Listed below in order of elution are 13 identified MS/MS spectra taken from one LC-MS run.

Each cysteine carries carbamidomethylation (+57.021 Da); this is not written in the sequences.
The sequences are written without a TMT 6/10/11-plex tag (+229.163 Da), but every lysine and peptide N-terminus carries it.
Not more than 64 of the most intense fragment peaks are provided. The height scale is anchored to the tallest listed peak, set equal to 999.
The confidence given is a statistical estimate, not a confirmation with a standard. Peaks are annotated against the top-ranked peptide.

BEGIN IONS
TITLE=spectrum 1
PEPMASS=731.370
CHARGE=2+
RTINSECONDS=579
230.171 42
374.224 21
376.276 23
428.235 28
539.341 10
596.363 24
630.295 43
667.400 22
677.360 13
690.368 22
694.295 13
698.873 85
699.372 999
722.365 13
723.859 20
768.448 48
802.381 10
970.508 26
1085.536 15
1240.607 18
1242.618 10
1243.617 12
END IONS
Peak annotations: 376.276 is y1 | 539.341 is y2 | 596.363 is y3 | 667.400 is y4 | 768.448 is y5 | 970.508 is y7 | 1085.536 is y8 | 694.295 is b4 | 428.235 is b2-CH4SO | 630.295 is b4-CH4SO | 802.381 is b6-CH4SO | 699.372 is prec-CH4SO++ | 722.365 is prec-H2O++ | 230.171 is cleaved tag
What it could be:
1. M(+15.99)DSDTAGYK (90%)
Modified residues: oxidation on M1
Bonds covered: 7 of 8

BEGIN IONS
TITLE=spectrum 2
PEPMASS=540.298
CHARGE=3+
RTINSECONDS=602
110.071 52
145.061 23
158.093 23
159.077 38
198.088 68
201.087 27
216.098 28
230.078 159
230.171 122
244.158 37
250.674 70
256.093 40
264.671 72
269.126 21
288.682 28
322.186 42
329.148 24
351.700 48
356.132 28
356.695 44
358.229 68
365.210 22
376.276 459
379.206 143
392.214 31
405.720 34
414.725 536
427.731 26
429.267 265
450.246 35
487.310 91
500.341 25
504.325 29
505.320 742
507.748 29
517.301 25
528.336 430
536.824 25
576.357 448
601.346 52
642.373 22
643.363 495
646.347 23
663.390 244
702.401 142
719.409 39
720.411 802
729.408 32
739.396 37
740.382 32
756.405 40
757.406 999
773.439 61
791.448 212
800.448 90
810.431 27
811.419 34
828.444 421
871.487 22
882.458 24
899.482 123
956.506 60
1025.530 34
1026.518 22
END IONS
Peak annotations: 376.276 is y1 | 505.320 is y2 | 576.357 is y3 | 288.682 is y3++ | 663.390 is y4 | 720.411 is y5 | 791.448 is y6 | 358.229 is b1 | 429.267 is b2 | 528.336 is b3 | 643.363 is b4 | 757.406 is b5 | 828.444 is b6 | 899.482 is b7 | 956.506 is b8 | 487.310 is y2-H2O | 244.158 is y2-H2O++ | 702.401 is y5-H2O | 351.700 is y5-H2O++ | 773.439 is y6-H2O | 739.396 is b5-H2O | 740.382 is b5-NH3 | 810.431 is b6-H2O | 811.419 is b6-NH3 | 882.458 is b7-NH3 | 1025.530 is b9-H2O | 1026.518 is b9-NH3 | 500.341 is a3 | 729.408 is a5 | 800.448 is a6 | 871.487 is a7 | 145.061 is internal-GS | 159.077 is internal-SA | 198.088 is internal-AGS-H2O | 201.087 is internal-AE | 216.098 is internal-AGS | 230.078 is internal-DN | 329.148 is internal-VDN | 230.171 is cleaved tag
What it could be:
1. QAVDNAAGSAEK (99%)
Modified residues: only the fixed ones
Bonds covered: 11 of 11
Source protein: Uncharacterized protein (CHLRE_02g075400v5, A0A2K3E051)
Location: 155-166

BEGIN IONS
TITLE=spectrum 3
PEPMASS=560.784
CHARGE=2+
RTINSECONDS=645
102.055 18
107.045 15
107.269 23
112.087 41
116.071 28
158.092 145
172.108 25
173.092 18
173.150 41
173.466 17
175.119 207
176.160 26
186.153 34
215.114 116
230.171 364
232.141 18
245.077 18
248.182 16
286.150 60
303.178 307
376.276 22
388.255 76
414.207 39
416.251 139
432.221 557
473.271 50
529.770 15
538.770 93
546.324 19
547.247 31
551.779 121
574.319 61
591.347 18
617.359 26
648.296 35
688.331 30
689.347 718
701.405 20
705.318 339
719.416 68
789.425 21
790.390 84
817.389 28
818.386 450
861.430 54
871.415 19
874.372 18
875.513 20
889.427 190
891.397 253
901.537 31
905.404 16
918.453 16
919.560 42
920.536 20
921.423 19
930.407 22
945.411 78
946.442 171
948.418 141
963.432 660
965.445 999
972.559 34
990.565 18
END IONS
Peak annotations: 175.119 is y1 | 232.141 is y2 | 303.178 is y3 | 432.221 is y4 | 547.247 is y5 | 648.296 is y6 | 705.318 is y7 | 416.251 is b1 | 473.271 is b2 | 574.319 is b3 | 689.347 is b4 | 818.386 is b5 | 889.427 is b6 | 946.442 is b7 | 158.092 is y1-NH3 | 215.114 is y2-NH3 | 286.150 is y3-NH3 | 414.207 is y4-H2O | 871.415 is b6-H2O | 388.255 is a1 | 546.324 is a3 | 790.390 is a5 | 861.430 is a6 | 918.453 is a7 | 551.779 is prec-H2O++ | 245.077 is internal-DE | 102.055 is imm. E | 112.087 is imm. R-NH3 | 230.171 is cleaved tag
What it could be:
1. WGTDEAGR (99%)
Modified residues: only the fixed ones
Bonds covered: 7 of 7
Source protein: ABC transporter domain-containing protein (CHLRE_14g613950v5, A0A2K3CXF3)
Location: 916-923

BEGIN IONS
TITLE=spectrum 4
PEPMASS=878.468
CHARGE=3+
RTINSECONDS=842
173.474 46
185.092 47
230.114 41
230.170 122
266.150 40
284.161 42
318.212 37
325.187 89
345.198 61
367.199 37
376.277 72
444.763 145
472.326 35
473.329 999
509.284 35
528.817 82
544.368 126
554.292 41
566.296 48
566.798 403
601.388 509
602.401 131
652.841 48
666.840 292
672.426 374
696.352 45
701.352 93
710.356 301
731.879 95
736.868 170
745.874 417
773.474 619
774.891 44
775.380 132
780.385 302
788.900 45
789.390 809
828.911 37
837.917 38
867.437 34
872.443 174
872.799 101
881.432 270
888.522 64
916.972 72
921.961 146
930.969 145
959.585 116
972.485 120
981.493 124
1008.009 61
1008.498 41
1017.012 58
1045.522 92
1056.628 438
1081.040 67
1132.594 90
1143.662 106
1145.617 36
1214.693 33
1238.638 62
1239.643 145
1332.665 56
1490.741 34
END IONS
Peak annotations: 376.277 is y1 | 473.329 is y2 | 544.368 is y3 | 601.388 is y4 | 672.426 is y5 | 773.474 is y6 | 1056.628 is y9 | 528.817 is y9++ | 1143.662 is y10 | 1214.693 is y11 | 345.198 is b1 | 888.522 is b4 | 444.763 is b4++ | 509.284 is b5++ | 1132.594 is b6 | 566.798 is b6++ | 1332.665 is b8 | 666.840 is b8++ | 710.356 is b9++ | 1490.741 is b10 | 745.874 is b10++ | 789.390 is b11++ | 837.917 is b12++ | 881.432 is b13++ | 930.969 is b14++ | 981.493 is b15++ | 1017.012 is b16++ | 1045.522 is b17++ | 1081.040 is b18++ | 701.352 is b9-H2O++ | 736.868 is b10-H2O++ | 780.385 is b11-H2O++ | 828.911 is b12-H2O++ | 921.961 is b14-H2O++ | 972.485 is b15-H2O++ | 1008.009 is b16-H2O++ | 1008.498 is b16-NH3++ | 872.799 is prec-NH3+++ | 185.092 is internal-SP | 230.114 is internal-TAG | 266.150 is internal-PSV-H2O | 284.161 is internal-PSV | 230.170 is cleaved tag
What it could be:
1. DAKDEDAESASPSVTAGAPK (99%)
Modified residues: only the fixed ones
Bonds covered: 16 of 19
Source protein: 1,3-beta-glucan synthase (CHLRE_13g574900v5, A0A2K3CZX6)
Location: 2029-2048

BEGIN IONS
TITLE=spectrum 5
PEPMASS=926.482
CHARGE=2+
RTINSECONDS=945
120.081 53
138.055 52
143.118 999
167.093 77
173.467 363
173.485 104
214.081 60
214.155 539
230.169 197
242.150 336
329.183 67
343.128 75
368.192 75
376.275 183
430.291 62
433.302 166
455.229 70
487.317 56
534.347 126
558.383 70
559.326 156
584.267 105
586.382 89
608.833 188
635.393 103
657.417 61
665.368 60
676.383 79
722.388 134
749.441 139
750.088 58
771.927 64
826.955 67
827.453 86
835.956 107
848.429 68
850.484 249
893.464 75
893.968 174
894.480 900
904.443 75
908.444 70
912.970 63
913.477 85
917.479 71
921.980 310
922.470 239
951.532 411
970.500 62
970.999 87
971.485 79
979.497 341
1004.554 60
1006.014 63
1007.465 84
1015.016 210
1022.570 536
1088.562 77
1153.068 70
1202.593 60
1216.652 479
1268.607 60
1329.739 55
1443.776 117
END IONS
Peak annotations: 376.275 is y1 | 433.302 is y2 | 676.383 is y5 | 848.429 is y7 | 430.291 is b2 | 487.317 is b3 | 586.382 is b4 | 657.417 is b5 | 1004.554 is b8 | 1202.593 is y11-CH4SO | 558.383 is a4 | 917.479 is prec-H2O++
What it could be:
1. SLGVAM(+15.99)AEGDGADGK (90%)
Modified residues: oxidation on M6
Bonds covered: 8 of 14
Source protein: Plasma membrane ATPase (PMA2, Q93Z22)
Location: 476-490

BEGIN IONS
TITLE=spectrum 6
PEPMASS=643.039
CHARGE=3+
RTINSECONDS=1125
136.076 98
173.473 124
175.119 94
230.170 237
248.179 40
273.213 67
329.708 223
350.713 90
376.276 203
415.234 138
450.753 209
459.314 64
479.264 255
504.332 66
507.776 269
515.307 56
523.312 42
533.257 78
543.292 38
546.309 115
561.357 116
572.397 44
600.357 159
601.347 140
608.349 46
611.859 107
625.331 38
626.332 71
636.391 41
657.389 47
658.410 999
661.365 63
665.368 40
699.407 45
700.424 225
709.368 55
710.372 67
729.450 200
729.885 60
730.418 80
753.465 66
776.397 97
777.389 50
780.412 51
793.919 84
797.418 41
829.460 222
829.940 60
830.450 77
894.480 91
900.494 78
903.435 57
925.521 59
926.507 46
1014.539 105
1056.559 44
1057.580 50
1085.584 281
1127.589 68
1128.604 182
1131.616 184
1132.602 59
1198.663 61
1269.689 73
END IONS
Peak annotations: 376.276 is y1 | 504.332 is y2 | 561.357 is y3 | 658.410 is y4 | 329.708 is y4++ | 729.450 is y5 | 601.347 is b5 | 700.424 is b6 | 829.460 is b7 | 900.494 is b8 | 1014.539 is b10 | 1085.584 is b11 | 1198.663 is b12 | 1269.689 is b13 | 459.314 is a3 | 1057.580 is a11 | 230.170 is cleaved tag
What it could be:
1. VSAGGVEAGGALAPGQK (99%)
Modified residues: only the fixed ones
Bonds covered: 11 of 16
Source protein: Uncharacterized protein (CHLRE_09g395769v5, A0A2K3DEL0)
Location: 1137-1153

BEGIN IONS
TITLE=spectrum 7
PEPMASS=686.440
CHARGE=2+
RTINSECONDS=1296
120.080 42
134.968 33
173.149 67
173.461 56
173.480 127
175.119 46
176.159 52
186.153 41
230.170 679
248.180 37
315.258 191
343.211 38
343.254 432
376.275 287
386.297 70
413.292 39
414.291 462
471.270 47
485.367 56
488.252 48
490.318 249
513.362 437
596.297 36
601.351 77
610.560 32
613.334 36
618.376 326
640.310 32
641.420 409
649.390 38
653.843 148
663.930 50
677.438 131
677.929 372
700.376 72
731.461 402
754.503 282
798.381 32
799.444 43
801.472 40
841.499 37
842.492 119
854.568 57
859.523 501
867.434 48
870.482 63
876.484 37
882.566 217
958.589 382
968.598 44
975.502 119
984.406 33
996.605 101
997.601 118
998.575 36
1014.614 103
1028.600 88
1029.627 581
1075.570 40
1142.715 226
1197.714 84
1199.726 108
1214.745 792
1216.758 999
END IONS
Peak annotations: 376.275 is y1 | 490.318 is y2 | 618.376 is y3 | 731.461 is y4 | 859.523 is y5 | 958.589 is y6 | 1029.627 is y7 | 343.254 is b1 | 414.291 is b2 | 513.362 is b3 | 641.420 is b4 | 754.503 is b5 | 882.566 is b6 | 996.605 is b7 | 601.351 is y3-NH3 | 842.492 is y5-NH3 | 315.258 is a1 | 386.297 is a2 | 485.367 is a3 | 854.568 is a6 | 677.438 is prec-H2O++ | 677.929 is prec-NH3++ | 230.170 is cleaved tag | 997.601 is b7 isotope
What it could be:
1. LAVQLQNK (99%)
Modified residues: only the fixed ones
Bonds covered: 7 of 7
Source protein: Intraflagellar transport protein 122 homolog (IFT122, H9CTG6)
Location: 342-349

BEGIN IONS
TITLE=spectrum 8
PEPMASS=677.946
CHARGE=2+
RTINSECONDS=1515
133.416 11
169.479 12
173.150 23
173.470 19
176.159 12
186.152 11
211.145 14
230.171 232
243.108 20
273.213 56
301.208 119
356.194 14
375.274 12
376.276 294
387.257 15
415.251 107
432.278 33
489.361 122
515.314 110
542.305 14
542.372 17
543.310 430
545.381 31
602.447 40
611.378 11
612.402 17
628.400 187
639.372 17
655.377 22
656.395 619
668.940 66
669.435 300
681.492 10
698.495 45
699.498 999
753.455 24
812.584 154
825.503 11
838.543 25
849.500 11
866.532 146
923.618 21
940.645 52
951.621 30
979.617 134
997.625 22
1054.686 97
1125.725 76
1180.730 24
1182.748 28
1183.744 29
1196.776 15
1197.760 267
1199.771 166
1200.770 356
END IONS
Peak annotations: 376.276 is y1 | 489.361 is y2 | 602.447 is y3 | 699.498 is y4 | 812.584 is y5 | 940.645 is y6 | 1054.686 is y7 | 301.208 is b1 | 415.251 is b2 | 543.310 is b3 | 656.395 is b4 | 753.455 is b5 | 866.532 is b6 | 979.617 is b7 | 681.492 is y4-H2O | 923.618 is y6-NH3 | 639.372 is b4-NH3 | 849.500 is b6-NH3 | 273.213 is a1 | 387.257 is a2 | 515.314 is a3 | 628.400 is a4 | 838.543 is a6 | 951.621 is a7 | 668.940 is prec-H2O++ | 669.435 is prec-NH3++ | 211.145 is internal-LP | 243.108 is internal-NQ | 356.194 is internal-NQL | 230.171 is cleaved tag
What it could be:
1. ANQLPLIK (99%)
Modified residues: only the fixed ones
Bonds covered: 7 of 7
Source protein: Clathrin heavy chain (CHLRE_02g101400v5, A0A2K3E2B8)
Location: 1453-1460

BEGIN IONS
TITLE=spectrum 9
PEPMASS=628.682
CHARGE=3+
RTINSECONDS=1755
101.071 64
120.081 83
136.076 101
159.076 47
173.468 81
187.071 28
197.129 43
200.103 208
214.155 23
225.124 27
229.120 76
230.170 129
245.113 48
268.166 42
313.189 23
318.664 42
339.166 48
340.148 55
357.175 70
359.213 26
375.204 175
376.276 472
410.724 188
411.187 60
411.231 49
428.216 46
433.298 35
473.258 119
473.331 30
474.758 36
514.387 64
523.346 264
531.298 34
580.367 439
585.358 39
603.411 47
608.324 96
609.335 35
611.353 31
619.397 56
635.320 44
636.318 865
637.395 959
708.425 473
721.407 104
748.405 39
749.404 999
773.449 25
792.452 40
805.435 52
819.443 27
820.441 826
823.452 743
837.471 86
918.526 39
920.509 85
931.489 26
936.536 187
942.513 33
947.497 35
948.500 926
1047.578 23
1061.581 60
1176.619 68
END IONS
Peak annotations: 376.276 is y1 | 523.346 is y2 | 580.367 is y3 | 708.425 is y5 | 823.452 is y6 | 936.536 is y7 | 359.213 is b1 | 473.258 is b2 | 636.318 is b3 | 749.404 is b4 | 820.441 is b5 | 948.500 is b6 | 1061.581 is b7 | 1176.619 is b8 | 805.435 is y6-H2O | 918.526 is y7-H2O | 1047.578 is y8-NH3 | 608.324 is a3 | 721.407 is a4 | 920.509 is a6 | 942.513 is prec++ | 159.076 is internal-DA-CO | 187.071 is internal-DA | 200.103 is internal-AQ | 229.120 is internal-ID | 313.189 is internal-LAQ | 357.175 is internal-QID | 428.216 is internal-AQID | 101.071 is imm. Q | 120.081 is imm. F | 136.076 is imm. Y | 230.170 is cleaved tag
What it could be:
1. ENYLAQIDAGGFK (99%)
Modified residues: only the fixed ones
Bonds covered: 11 of 12
Source protein: Uncharacterized protein (CHLRE_06g260950v5, A0A2K3DMQ6)
Location: 81-93

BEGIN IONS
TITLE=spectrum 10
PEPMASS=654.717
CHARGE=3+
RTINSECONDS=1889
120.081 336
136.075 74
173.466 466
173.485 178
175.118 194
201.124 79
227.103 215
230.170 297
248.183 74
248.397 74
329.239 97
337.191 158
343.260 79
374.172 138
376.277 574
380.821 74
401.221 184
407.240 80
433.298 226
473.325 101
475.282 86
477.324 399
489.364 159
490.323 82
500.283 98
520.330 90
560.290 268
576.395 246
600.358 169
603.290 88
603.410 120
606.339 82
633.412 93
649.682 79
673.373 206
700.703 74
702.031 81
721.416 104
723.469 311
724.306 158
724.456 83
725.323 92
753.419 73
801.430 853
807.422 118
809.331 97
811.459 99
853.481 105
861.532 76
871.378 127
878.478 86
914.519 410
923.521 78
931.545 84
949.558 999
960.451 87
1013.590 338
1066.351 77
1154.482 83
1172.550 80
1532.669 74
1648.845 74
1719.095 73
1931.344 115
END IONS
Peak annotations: 376.277 is y1 | 477.324 is y2 | 576.395 is y3 | 723.469 is y4 | 949.558 is y6 | 475.282 is y6++ | 560.290 is b3 | 673.373 is b4 | 801.430 is b5 | 914.519 is b6 | 1013.590 is b7 | 931.545 is y6-H2O | 201.124 is internal-VT | 227.103 is internal-PE | 374.172 is internal-PEF | 120.081 is imm. F | 230.170 is cleaved tag
What it could be:
1. ESNLQIVPEFVTK (99%)
Modified residues: only the fixed ones
Bonds covered: 9 of 12
Source protein: Dynein-1-beta heavy chain, flagellar inner arm I1 complex (DHC10, Q9MBF8)
Location: 2097-2109

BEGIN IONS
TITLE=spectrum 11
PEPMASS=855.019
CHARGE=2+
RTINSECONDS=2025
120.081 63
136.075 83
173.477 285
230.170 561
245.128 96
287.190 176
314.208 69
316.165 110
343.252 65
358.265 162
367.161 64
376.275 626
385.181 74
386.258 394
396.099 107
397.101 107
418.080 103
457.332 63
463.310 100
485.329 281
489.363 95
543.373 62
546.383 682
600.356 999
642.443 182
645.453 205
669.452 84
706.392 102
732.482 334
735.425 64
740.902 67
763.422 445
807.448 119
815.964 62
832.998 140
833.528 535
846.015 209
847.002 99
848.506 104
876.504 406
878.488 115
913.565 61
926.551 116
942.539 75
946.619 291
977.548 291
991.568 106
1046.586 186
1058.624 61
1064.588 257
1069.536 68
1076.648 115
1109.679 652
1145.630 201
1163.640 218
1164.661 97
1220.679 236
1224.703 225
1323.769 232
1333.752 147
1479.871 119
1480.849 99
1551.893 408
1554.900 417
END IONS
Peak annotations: 376.275 is y1 | 489.363 is y2 | 546.383 is y3 | 645.453 is y4 | 732.482 is y5 | 833.528 is y6 | 946.619 is y7 | 1109.679 is y8 | 1224.703 is y9 | 1323.769 is y10 | 287.190 is b1 | 386.258 is b2 | 485.329 is b3 | 600.356 is b4 | 763.422 is b5 | 876.504 is b6 | 977.548 is b7 | 1064.588 is b8 | 1163.640 is b9 | 1220.679 is b10 | 1333.752 is b11 | 1046.586 is b8-H2O | 1145.630 is b9-H2O | 358.265 is a2 | 457.332 is a3 | 735.425 is a5 | 848.506 is a6 | 846.015 is prec-H2O++ | 136.075 is imm. Y | 230.170 is cleaved tag
What it could be:
1. GVVDYLTSVGLK (99%)
Modified residues: only the fixed ones
Bonds covered: 11 of 11
Source protein: Uncharacterized protein (CHLRE_16g651550v5, A8J9F6)
Location: 114-125

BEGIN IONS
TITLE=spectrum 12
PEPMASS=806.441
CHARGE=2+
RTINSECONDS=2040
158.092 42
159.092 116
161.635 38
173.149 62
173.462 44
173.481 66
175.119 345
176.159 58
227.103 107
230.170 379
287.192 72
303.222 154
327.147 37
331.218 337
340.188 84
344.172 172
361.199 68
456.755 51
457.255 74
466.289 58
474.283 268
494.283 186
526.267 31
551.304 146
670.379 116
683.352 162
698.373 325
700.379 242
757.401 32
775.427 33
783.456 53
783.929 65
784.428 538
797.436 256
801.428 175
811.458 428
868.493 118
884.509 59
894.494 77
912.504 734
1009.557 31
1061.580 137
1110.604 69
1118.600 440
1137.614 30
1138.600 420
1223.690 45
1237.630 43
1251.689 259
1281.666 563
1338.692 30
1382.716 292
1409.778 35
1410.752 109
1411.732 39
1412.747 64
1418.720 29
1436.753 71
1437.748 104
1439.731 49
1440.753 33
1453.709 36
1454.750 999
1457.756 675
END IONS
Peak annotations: 175.119 is y1 | 361.199 is y2 | 474.283 is y3 | 700.379 is y5 | 801.428 is y6 | 1061.580 is y8 | 1118.600 is y9 | 1281.666 is y10 | 331.218 is b1 | 494.283 is b2 | 551.304 is b3 | 698.373 is b4 | 811.458 is b5 | 912.504 is b6 | 1009.557 is b7 | 1138.600 is b8 | 1251.689 is b9 | 158.092 is y1-NH3 | 344.172 is y2-NH3 | 457.255 is y3-NH3 | 683.352 is y5-NH3 | 894.494 is b6-H2O | 303.222 is a1 | 466.289 is a2 | 670.379 is a4 | 884.509 is a6 | 1110.604 is a8 | 1223.690 is a9 | 797.436 is prec-H2O++ | 227.103 is internal-PE | 340.188 is internal-PEL | 526.267 is internal-PELW | 159.092 is imm. W | 230.170 is cleaved tag
What it could be:
1. TYGFLTPELWR (99%)
Modified residues: only the fixed ones
Bonds covered: 10 of 10
Source protein: Small ribosomal subunit protein uS5 (CHLRE_01g039250v5, A0A2K3E794)
Location: 245-255

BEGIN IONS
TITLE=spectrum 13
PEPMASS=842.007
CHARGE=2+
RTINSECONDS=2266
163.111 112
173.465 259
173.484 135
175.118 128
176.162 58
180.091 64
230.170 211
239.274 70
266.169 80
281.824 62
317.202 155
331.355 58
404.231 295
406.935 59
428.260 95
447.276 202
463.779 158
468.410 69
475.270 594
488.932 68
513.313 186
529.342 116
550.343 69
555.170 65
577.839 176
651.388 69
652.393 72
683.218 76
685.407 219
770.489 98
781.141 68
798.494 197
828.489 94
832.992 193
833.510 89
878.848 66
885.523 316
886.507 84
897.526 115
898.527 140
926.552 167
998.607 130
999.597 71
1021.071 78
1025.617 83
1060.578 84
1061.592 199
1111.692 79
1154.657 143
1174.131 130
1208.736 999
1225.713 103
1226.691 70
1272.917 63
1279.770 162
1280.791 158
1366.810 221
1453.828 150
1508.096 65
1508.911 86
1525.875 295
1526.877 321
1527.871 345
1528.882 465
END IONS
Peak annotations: 175.118 is y1 | 529.342 is y5 | 828.489 is y8 | 885.523 is y9 | 998.607 is y10 | 1111.692 is y11 | 1208.736 is y12 | 1279.770 is y13 | 1366.810 is y14 | 317.202 is b1 | 404.231 is b2 | 475.270 is b3 | 685.407 is b5 | 798.494 is b6 | 926.552 is b8 | 1025.617 is b9 | 1154.657 is b10 | 1225.713 is b11 | 1508.911 is b14 | 447.276 is a3 | 832.992 is prec-H2O++ | 230.170 is cleaved tag
What it could be:
1. SSAPLLGAVEALVAR (99%)
Modified residues: only the fixed ones
Bonds covered: 12 of 14
Source protein: Protein OSCP1 (CHLRE_17g732100v5, A0A2K3CR17)
Location: 128-142

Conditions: Taxonomy: Chlamydomonas reinhardtii. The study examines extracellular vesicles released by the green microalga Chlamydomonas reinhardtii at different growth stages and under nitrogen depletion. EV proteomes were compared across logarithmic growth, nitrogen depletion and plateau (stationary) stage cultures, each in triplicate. Proteins were subjected to digestion with trypsin. These are HCD spectra acquired on Orbitrap Fusion.